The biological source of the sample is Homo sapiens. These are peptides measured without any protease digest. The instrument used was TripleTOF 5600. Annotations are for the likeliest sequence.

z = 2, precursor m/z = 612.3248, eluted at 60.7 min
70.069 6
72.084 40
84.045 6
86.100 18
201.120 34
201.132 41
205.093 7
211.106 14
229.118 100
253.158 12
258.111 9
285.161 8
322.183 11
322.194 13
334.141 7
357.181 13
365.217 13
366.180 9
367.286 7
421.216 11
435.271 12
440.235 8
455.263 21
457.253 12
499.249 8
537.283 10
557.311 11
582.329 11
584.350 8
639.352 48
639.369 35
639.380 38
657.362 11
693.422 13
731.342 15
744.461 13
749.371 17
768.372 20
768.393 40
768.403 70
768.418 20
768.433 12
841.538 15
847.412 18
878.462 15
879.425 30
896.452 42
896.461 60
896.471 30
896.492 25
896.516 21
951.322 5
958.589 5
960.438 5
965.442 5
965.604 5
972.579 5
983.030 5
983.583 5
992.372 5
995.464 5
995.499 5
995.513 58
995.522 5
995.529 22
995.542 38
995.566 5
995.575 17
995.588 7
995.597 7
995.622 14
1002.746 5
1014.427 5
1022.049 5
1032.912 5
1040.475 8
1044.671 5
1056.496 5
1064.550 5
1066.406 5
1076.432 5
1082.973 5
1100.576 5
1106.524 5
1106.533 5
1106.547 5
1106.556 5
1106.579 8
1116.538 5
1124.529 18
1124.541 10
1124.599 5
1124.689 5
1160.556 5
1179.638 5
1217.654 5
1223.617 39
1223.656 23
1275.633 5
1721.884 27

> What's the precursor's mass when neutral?
(m/z − 1.00728) × 2 = 1222.635 Da.

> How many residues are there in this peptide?
The peptide is 10 residues long.

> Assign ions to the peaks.
322.183 → y2 +RF
435.271 → y3 +L
768.403 → y6 +EGF
896.461 → y7 +Q
995.529 → y8 +V
229.118 → b2 +VE
1106.556 → y9-H2O
211.106 → b2-H2O
201.120 → a2
334.141 → EGF internal
84.045 → immonium E-H2O

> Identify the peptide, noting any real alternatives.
{"VEVQEGFLRF": 0.99}